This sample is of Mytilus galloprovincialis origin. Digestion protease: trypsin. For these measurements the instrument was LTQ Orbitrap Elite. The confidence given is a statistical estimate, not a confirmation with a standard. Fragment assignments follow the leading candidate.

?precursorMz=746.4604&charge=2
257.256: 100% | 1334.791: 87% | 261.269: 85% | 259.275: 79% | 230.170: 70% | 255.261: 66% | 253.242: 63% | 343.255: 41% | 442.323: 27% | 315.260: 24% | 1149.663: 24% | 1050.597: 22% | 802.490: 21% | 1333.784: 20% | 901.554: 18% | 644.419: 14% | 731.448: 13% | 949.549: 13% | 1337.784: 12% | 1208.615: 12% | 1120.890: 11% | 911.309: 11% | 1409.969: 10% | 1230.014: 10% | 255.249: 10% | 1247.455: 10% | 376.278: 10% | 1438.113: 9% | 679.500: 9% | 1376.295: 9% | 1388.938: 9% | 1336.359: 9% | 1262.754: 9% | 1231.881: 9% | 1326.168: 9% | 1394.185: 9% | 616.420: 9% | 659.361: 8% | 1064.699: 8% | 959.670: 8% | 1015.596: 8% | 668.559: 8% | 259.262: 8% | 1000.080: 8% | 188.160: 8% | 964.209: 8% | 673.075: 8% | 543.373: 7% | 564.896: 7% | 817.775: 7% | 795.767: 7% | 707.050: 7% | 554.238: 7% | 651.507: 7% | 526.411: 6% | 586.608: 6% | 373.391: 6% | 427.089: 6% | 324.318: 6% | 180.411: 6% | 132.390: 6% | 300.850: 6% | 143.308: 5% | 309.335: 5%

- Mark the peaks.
  y1 376.278; y7 949.549; y8 1050.597; y9 1149.663; b1 343.255; b2 442.323; b3 543.373; b4 644.419; b5 731.448; b6 802.490; b7 901.554; b8 1015.596; a1 315.260; a4 616.420; intact tag 230.170

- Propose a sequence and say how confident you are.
  (tmt)-LVTTSAVNTK(tmt)
Certainty: 99%
Competing matches: none found